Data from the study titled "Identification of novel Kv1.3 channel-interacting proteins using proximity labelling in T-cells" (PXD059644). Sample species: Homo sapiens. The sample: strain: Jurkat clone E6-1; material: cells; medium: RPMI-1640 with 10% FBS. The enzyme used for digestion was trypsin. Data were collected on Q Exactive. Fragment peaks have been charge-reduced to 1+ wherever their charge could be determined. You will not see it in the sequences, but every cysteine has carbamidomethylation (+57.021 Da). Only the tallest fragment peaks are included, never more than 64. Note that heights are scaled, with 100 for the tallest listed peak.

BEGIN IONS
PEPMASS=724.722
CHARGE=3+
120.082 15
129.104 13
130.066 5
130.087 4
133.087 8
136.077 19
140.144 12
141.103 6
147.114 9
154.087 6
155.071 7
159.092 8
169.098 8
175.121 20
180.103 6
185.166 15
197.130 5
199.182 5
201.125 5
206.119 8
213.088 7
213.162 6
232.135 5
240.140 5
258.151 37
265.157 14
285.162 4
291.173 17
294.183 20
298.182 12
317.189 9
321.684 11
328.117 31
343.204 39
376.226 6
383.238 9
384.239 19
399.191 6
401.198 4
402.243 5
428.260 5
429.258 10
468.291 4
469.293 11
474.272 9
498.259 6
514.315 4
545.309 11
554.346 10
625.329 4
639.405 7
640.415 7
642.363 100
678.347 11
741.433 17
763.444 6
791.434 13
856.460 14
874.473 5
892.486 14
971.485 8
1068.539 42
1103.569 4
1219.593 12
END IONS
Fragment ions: 175.12 [y1 +R]; 474.27 [y4 +LAD]; 545.31 [y5 +A]; 642.36 [y6 +P]; 321.68 [y6^2]; 741.43 [y7 +V]; 856.46 [y8 +D]; 971.49 [y9 +D]; 1068.54 [y10 +P]; 213.16 [b2 +VL]; 185.17 [a2]; 294.18 [int(PPV)]; 328.12 [int(PDD)]; 498.26 [int(PTEGL)]
Peptide: VLPPVPTEGLTPDDVPALADR
Confidence: 90%
PTMs: none | Calculated mass: 2171.1474 Da | Bonds covered: 9 of 20 | Protein match: 1-acyl-sn-glycerol-3-phosphate acyltransferase alpha (AGPAT1, Q99943) | Protein positions: 233-253 | Taxon: Homo sapiens | Measured neutral mass: 2171.144 Da